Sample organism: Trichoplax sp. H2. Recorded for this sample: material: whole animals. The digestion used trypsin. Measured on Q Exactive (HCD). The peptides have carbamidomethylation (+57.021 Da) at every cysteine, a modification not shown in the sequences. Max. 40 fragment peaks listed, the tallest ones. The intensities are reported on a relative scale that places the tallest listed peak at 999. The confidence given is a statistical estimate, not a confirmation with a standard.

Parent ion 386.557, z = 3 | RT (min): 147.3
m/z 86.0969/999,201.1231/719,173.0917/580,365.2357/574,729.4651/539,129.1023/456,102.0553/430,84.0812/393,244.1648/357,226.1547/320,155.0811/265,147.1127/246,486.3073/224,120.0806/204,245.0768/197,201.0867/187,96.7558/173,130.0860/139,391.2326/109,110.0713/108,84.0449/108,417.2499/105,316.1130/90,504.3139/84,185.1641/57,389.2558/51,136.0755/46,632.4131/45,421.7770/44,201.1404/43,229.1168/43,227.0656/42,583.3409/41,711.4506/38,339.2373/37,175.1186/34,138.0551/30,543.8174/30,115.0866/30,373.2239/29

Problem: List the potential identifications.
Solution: AEDIPKLFPK (confidence 99%)

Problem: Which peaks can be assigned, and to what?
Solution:
ion	m/z
Imm-E-H2O	84.0449
Imm-K-NH3	84.0812
Imm-L/I	86.0969
Imm-E	102.0553
Imm-F	120.0806
y_1-H2O	129.1023
y_1-NH3	130.0860
y_1	147.1127
a_2	173.0917
b_2	201.0867
int. DI-CO	201.1231
y_2-H2O	226.1547
int. ED-H2O	227.0656
int. DI	229.1168
y_2	244.1648
int. ED	245.0768
b_3	316.1130
int. IPK	339.2373
y_6^2	365.2357
y_3-H2O	373.2239
int. KLF	389.2558
y_3	391.2326
y_7^2	421.7770
y_4-H2O	486.3073
y_4	504.3139
y_9^2	543.8174
y_5	632.4131
y_6	729.4651

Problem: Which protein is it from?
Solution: Thioredoxin domain-containing protein (TRIADDRAFT_49888, B3RP43, Trichoplax adhaerens), residues 190 to 199.

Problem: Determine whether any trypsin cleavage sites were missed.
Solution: The peptide has 1, after K6.

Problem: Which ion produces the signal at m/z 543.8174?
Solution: The ion observed at m/z 543.8174 is y_9^2. It represents the last 9 residues (EDIPKLFPK), charge 2+.

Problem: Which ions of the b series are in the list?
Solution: b2 and b3.